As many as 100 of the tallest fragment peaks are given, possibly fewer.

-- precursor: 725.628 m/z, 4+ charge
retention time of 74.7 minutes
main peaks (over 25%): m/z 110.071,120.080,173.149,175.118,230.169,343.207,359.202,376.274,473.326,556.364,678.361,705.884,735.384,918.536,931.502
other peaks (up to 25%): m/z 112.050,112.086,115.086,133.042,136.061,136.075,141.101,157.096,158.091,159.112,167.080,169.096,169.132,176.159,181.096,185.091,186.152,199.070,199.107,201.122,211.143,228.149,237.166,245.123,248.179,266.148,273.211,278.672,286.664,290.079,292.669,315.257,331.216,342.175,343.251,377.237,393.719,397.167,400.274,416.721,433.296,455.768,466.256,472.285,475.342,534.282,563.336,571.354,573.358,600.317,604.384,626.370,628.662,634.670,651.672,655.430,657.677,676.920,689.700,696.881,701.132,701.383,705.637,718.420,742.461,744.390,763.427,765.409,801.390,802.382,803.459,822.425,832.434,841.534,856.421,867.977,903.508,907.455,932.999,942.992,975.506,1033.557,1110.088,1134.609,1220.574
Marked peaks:
y_1 +R	175.12
y_3 +PS	359.20
y_4 +L	472.29
y_5 +V	571.35
y_6 +F	718.42
y_8 +SL	918.54
y_9 +D	1033.56
y_10 +T	1134.61
y_12++ +NK(tmt)	803.46
y_13++ +E	867.98
b_1 +(tmt)-S(ph)	397.17
y_1-NH3	158.09
y_2-NH3	245.12
y_3-NH3	342.18
b_2-H3PO4++	228.15
b_3-H3PO4++	292.67
b_8-H3PO4++	534.28
p-H3PO4++++	701.13
imm(R-NH3)	112.09
imm(F)	120.08
cleaved tag	230.17
p-H3PO4++++ iso1	701.38
ID: (tmt)-S(ph)REPTGVEENK(tmt)TDSLFVLPSR (prob. 0.99)
Calculated mass: 2898.4894 Da
Backbone bonds with an ion: 11 of 20
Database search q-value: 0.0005
Protein match: E3 ubiquitin-protein ligase RBBP6 (RBBP6, Q7Z6E9)
Protein positions: 960-980
Order not shown by the fragments: R2-E8, N10-K11, S14-L15, P19-S20

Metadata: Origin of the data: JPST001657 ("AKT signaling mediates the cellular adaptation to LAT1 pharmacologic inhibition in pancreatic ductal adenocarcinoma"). The sample under study is from Homo sapiens. Proteolysis was carried out with trypsin. Acquisition was done on Q Exactive.